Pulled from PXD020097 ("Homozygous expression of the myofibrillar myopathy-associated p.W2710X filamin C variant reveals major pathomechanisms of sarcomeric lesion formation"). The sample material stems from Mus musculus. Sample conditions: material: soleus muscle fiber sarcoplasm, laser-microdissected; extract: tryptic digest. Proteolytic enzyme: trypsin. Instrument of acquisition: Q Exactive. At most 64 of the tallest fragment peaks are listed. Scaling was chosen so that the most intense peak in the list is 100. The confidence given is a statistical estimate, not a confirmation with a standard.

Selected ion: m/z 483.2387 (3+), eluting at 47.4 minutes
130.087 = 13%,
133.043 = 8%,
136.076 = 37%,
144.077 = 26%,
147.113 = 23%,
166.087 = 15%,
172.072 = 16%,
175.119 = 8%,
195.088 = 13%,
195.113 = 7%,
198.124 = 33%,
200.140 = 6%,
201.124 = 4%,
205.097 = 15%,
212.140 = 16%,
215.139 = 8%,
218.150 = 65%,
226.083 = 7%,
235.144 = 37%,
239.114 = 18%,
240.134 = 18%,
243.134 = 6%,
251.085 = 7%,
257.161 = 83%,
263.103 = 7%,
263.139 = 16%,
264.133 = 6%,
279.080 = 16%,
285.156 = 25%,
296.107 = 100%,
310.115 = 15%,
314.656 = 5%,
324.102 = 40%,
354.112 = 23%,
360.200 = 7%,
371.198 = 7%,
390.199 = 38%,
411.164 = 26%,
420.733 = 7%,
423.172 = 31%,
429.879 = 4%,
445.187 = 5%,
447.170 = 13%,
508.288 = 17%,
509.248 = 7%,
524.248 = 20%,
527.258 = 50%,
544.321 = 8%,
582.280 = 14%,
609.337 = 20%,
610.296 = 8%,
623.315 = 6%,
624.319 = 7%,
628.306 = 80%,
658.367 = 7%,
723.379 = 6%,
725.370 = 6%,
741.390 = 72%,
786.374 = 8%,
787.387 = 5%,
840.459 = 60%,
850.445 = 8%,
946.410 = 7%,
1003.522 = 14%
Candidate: [Carbamidomethyl]-NIC[Carbamidomethyl]YVITHGDAK, probability 90%
Modified residues: carbamidomethylation on the N-terminus and carbamidomethylation on C3 | Chemical formula: C62H98N18O20S | Calculated monoisotopic mass: 1446.6925 Da | Error: +1.2 ppm | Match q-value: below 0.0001
Peak annotations: 147.11 y1, 218.15 y2, 390.20 y4, 527.26 y5, 264.13 y5(2+), 628.31 y6, 314.66 y6(2+), 741.39 y7, 371.20 y7(2+), 840.46 y8, 420.73 y8(2+), 1003.52 y9, 582.28 y10(2+), 172.07 b1, 285.16 b2, 445.19 b3, 130.09 y1-NH3, 200.14 y2-H2O, 201.12 y2-NH3, 509.25 y5-H2O, 610.30 y6-H2O, 723.38 y7-H2O, 144.08 a1, 257.16 a2, 195.09 HG internal, 215.14 IT internal, 235.14 YV-CO internal, 239.11 TH internal, 263.14 YV internal, 296.11 C[Carbamidomethyl]Y-CO internal, 310.12 HGD internal, 324.10 C[Carbamidomethyl]Y internal, 411.16 THGD internal, 423.17 C[Carbamidomethyl]YV internal, 133.04 C(cam) immonium, 136.08 Y immonium